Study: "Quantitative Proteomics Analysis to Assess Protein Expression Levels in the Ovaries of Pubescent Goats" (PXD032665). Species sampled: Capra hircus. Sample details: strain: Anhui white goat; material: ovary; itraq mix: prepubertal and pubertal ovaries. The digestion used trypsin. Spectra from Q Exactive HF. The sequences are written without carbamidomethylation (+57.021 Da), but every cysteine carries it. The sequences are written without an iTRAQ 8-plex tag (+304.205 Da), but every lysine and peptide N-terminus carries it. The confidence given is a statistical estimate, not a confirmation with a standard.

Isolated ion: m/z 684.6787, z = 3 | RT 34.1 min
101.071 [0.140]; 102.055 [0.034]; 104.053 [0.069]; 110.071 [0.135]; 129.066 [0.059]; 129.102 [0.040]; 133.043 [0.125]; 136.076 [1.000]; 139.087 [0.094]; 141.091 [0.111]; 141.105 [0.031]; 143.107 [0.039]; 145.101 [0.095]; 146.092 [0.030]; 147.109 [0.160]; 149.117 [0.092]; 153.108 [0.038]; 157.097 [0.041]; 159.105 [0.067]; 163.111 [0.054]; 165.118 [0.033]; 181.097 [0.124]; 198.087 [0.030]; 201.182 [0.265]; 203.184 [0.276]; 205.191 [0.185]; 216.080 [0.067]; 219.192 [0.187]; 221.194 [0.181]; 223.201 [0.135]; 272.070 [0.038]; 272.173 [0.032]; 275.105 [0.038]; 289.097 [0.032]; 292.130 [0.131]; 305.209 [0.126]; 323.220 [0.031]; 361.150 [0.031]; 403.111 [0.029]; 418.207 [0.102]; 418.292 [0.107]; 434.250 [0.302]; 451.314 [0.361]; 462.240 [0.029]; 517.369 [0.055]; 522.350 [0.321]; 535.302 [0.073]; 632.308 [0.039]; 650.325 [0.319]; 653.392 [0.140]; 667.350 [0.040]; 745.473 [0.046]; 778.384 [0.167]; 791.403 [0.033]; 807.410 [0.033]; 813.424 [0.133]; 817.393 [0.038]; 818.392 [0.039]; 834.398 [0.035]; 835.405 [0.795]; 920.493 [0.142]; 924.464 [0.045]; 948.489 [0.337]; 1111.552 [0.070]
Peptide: ETDQGIYQCMAK, 0.99
Share of listed intensity explained: 61%; Backbone bonds with an ion: 11 of 11; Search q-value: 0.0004; Stretches of unproven order: none
Assignments:
* 101.07 = Imm-Q
* 102.06 = Imm-E
* 104.05 = Imm-M
* 133.04 = Imm-C(cam)
* 136.08 = Imm-Y
* 289.10 = internal QC
* 292.13 = internal YQ
* 305.21 = whole tag
* 434.25 = b1
* 451.31 = y1
* 522.35 = y2
* 535.30 = b2
* 632.31 = b3-H2O
* 650.33 = b3
* 653.39 = y3
* 778.38 = b4
* 807.41 = a5
* 813.42 = y4
* 817.39 = b5-H2O
* 818.39 = b5-H2O isotope
* 835.41 = b5
* 920.49 = a6
* 924.46 = y5-NH3
* 948.49 = b6
* 1111.55 = b7